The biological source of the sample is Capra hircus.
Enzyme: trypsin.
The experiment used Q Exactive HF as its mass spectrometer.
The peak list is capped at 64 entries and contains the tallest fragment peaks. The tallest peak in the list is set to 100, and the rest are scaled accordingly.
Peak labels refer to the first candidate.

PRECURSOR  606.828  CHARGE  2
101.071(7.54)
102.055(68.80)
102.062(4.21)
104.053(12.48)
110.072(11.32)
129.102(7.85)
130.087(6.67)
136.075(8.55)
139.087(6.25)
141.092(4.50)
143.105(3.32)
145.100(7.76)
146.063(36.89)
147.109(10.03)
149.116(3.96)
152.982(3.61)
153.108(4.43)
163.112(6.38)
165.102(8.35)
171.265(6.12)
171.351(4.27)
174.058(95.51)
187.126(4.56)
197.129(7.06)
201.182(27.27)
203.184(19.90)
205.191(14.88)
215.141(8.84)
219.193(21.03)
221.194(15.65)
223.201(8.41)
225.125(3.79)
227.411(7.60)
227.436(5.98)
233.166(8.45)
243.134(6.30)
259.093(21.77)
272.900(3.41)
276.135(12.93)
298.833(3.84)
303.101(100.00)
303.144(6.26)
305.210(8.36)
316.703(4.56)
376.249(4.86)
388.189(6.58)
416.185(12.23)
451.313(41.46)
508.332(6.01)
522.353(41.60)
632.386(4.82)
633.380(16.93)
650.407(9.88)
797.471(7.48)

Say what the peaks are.
451.313 is y1, 522.353 is y2, 650.407 is y3, 797.471 is y4, 174.058 is b1, 303.101 is b2, 416.185 is b3, 633.380 is y3-NH3, 146.063 is a1, 388.189 is a3, 225.125 is internal-EL-H2O, 243.134 is internal-EL, 276.135 is internal-FQ, 101.071 is imm Q, 102.055 is imm E, 104.053 is imm M, 305.210 is whole tag

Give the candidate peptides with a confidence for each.
1) (ac)-MELFQAK(itraq8), probability 0.99

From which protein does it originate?
Inositol polyphosphate-5-phosphatase F (INPP5F, A0A452EHU7), residues 1 to 7 (shared; other genes: 1).

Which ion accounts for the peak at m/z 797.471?
At m/z 797.471: y4, corresponding to the last 4 residues (FQAK), charge 1+.